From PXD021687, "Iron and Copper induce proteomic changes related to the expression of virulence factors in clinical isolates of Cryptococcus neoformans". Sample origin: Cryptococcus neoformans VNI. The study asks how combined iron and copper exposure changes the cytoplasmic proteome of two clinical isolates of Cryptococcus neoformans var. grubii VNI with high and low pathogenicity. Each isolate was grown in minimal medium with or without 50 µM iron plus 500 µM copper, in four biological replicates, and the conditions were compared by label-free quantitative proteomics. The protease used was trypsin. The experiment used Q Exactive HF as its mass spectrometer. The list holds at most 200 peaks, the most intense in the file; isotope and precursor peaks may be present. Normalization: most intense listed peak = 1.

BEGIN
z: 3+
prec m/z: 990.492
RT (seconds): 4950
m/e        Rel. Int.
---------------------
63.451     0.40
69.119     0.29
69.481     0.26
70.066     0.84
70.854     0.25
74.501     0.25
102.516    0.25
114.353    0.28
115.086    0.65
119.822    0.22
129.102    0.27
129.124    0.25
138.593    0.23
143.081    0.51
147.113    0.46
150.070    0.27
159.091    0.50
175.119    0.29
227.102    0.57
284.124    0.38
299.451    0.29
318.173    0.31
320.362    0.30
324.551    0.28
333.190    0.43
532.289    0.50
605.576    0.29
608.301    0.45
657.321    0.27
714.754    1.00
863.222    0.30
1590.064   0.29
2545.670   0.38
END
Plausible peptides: {"AAPEGSIVLLHAC[Carbamidomethyl]AHNPTGVDPTEAQWK": 0.60, "something unlisted": 0.40}
Precursor neutral mass: 2968.454 Da
Interpreted peaks:
- 70.066: immonium P
- 115.086: a2
- 143.081: b2
- 532.289: y4
- 159.091: immonium W
- 147.113: y1
- 608.301: b7-H2O
- 333.190: y2
- 284.124: PEG internal
- 129.102: y1-H2O